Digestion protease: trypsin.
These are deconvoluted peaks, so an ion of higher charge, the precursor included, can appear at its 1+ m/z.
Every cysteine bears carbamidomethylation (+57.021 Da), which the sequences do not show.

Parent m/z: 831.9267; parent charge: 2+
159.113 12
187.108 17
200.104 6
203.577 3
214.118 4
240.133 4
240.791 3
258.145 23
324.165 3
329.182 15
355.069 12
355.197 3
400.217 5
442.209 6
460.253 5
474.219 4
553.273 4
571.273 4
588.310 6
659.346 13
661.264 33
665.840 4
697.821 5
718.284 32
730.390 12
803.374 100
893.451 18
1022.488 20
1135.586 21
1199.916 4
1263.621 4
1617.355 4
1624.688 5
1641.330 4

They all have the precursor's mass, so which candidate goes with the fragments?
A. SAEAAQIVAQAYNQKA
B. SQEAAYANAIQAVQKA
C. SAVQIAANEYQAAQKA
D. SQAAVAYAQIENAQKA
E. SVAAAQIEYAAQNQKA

Final answer: E, SVAAAQIEYAAQNQKA. b and y ions matched to peaks: 2 for A, 0 for B, 2 for C, 1 for D and 12 for E.

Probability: 99%
Identified fragments:
m/z 258.145: b3
m/z 1135.586: y10
m/z 1022.488: y9
m/z 893.451: y8
m/z 187.108: b2
m/z 329.182: b4
m/z 659.346: y6
m/z 730.390: y7
m/z 159.113: a2
m/z 200.104: internal-AQ
m/z 588.310: y5
m/z 460.253: y4
m/z 400.217: b5
m/z 214.118: internal-AAA
m/z 1263.621: y11
m/z 571.273: y5-NH3
m/z 240.133: b3-H2O